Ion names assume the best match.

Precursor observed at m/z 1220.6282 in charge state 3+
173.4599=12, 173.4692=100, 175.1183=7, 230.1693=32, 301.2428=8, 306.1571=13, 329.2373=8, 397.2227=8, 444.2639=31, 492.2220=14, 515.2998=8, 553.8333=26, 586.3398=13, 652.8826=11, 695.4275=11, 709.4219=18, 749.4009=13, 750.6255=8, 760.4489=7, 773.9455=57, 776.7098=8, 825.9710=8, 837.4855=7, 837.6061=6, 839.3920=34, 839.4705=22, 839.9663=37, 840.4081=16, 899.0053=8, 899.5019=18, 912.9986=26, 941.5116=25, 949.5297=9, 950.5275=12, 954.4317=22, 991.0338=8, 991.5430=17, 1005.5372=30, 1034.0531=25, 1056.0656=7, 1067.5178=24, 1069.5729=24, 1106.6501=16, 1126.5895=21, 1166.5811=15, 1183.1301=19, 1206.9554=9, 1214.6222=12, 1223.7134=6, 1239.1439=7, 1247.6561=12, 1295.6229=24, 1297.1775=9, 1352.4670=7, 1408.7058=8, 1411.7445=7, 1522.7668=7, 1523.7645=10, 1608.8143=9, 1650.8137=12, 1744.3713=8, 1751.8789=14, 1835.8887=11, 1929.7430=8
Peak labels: 175.12 -> y1, 230.17 -> cleaved tag, 301.24 -> a1, 306.16 -> y2, 329.24 -> b1, 444.26 -> b2, 492.22 -> y4, 515.30 -> b3, 553.83 -> b6^2, 586.34 -> b4, 652.88 -> b8^2, 709.42 -> b9^2, 749.40 -> b5, 773.95 -> b10^2, 839.47 -> b11^2, 839.97 -> b11^2 iso1, 913.00 -> b12^2, 941.51 -> b13^2, 954.43 -> y8, 1005.54 -> b14^2, 1034.05 -> b15^2, 1067.52 -> y9, 1069.57 -> b16^2, 1106.65 -> b6, 1126.59 -> b17^2, 1166.58 -> y10, 1183.13 -> b18^2, 1214.62 -> prec-H2O^3, 1239.14 -> b19-NH3^2, 1247.66 -> b19^2, 1295.62 -> y11, 1297.18 -> b20^2, 1408.71 -> y12, 1522.77 -> y13, 1523.76 -> y13 iso1, 1608.81 -> y27^2, 1650.81 -> y15, 1835.89 -> y17
Call: (tmt)-VDAAYK(tmt)PTLEMFGQGANIEVIDTFVGEMR
Certainty: 99%
Not ruled out: none in contention
Formula: C158[13C]8H261N37[15N]2O49S2
Theoretical neutral mass: 3658.8781 Da
Matched intensity: 65%
Backbone bonds with an ion: 23 of 28
Protein's organism: Chaetomium thermophilum

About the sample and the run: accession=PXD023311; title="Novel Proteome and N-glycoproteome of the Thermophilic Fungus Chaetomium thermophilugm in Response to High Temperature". The sample originates from Thermochaetoides thermophila. Sample conditions: strain: CGMCC 3.17990; material: mycelium; medium: CCM medium; time: 3 days growth; temperature: 30, 50 and 55 °C mixed in one TMT set; fraction: 9. For digestion, trypsin was used. How were the spectra acquired? On Q Exactive Plus, using HCD.